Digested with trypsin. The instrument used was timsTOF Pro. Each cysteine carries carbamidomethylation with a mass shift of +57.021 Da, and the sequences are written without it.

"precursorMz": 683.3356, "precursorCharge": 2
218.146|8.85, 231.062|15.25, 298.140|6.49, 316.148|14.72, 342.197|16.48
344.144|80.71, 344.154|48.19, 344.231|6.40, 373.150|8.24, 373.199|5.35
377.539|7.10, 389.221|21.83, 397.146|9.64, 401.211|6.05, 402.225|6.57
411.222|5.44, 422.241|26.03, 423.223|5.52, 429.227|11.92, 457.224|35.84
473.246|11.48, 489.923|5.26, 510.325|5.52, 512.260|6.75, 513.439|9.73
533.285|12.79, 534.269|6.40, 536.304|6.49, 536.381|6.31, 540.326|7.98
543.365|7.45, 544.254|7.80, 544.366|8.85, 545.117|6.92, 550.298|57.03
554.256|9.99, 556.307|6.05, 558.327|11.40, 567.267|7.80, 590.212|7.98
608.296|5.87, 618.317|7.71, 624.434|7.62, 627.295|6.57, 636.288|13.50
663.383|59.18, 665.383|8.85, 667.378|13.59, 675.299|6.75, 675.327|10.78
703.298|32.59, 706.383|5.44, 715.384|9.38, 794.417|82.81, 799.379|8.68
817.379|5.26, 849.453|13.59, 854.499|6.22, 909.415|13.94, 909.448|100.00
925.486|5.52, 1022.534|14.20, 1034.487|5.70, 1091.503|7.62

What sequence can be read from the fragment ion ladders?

For precursor m/z 683.3356 and charge 2+: neutral mass 1364.657 Da.

y series read C-terminus first; origin at water plus a proton (19.018):
y2 218.146: +199.128 = a gap that could be A + K
y4 422.241: +204.095 = a gap that could be F + G
y5 550.298: +128.057 = Q
y6 663.383: +113.085 = L/I
y7 794.417: +131.034 = M
y8 909.448: +115.031 = D
y9 1022.534: +113.086 = L/I
MH+ - last y ion: 343.13 = a stretch of undetermined residues

Start at 1.007 (a proton) and follow the b series from the N-terminus:
b2 231.062: +230.055 = tentatively D + D
b3 344.144: +113.082 = L/I
b4 457.224: +113.080 = L/I
b6 703.298: +246.074 = a gap that could be D + M
b ion 1091.503: +388.205 = a stretch of undetermined residues
The gap from the last b ion to the whole peptide (MH+, less water) is 256.15, which corresponds to a gap that could be K + Q

The complement of y 422.241 lies 147.07 from b 1091.503: F
The complement of y 218.146 lies 57.02 from b 1091.503: G

Combined: {230.055}LLDMLQFG{199.128}. These steps give only the mass of each gap. Each L may be isoleucine.

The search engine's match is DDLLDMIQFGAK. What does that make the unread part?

- DD: calculated 230.054, observed 230.055
- AK: calculated 199.132, observed 199.128
The peptide's calculated mass is 1364.665 Da.

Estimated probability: 0.99
Explained peaks: y2 = 218.146, b2 = 231.062, a3 = 316.148, b3 = 344.144, y4 = 422.241, b4 = 457.224, y5 = 550.298, b5-H2O = 554.256, y6 = 663.383, a6 = 675.299, b6 = 703.298, y7 = 794.417, y8 = 909.448, y9 = 1022.534, b9 = 1091.503